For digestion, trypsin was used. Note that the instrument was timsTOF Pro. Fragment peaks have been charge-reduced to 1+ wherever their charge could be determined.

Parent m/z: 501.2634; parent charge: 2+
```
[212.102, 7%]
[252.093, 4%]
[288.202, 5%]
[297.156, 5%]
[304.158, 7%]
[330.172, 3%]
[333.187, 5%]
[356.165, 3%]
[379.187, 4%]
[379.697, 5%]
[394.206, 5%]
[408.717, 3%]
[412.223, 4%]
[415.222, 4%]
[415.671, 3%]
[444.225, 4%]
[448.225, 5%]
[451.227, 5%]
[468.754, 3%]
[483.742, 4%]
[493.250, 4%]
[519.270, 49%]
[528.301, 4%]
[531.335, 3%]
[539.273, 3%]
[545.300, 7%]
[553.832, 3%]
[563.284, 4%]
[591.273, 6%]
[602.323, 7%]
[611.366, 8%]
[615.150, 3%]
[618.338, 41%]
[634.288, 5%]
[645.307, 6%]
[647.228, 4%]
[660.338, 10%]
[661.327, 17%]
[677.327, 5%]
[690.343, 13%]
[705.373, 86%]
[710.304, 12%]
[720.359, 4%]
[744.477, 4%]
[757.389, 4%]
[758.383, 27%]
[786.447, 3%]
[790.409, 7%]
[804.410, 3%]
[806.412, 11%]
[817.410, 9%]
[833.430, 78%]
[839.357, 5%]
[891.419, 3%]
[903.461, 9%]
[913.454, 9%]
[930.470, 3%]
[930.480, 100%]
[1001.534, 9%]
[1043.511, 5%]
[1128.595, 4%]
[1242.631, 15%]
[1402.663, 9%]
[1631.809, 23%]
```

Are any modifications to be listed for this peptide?
Yes, the following: carbamidomethylation on C6.

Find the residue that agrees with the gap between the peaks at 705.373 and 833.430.
Observed 128.057, residue mass 128.059, matched to glutamine (Q).

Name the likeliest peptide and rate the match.
APQSVC(+57.02)ALR - 99%

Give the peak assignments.
y2 = 288.20 | b3 = 297.16 | int(VC(+57.02)AL) = 444.23 | y4 = 519.27 | y5 = 618.34 | y6 = 705.37 | y7 = 833.43 | y8-NH3 = 913.45 | y8 = 930.48

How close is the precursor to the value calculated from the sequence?
Theoretical m/z = 501.2635, thus error = -0.2 ppm.